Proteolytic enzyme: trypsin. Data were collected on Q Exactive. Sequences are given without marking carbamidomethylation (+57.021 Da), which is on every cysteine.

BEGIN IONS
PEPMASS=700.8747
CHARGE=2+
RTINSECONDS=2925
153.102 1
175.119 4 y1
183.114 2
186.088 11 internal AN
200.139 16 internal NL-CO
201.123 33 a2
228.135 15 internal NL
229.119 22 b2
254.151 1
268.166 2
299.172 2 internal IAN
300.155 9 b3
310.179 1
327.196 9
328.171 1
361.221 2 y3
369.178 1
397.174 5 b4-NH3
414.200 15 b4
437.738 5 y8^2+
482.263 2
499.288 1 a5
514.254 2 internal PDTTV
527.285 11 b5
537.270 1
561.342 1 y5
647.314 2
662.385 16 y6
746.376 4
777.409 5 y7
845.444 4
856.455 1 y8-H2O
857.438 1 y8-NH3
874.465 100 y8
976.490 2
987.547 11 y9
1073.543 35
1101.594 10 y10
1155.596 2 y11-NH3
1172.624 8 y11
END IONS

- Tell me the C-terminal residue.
  The residue is arginine (R).

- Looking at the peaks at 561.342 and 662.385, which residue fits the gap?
  Gap: 101.043 | Match: threonine (T) | Residue mass: 101.048

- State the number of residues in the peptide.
  Residues: 13.

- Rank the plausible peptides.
  DIANLPDTTVSVR - 0.99

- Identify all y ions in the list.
  y1, y3, y5, y6, y7, y8, y9, y10 and y11.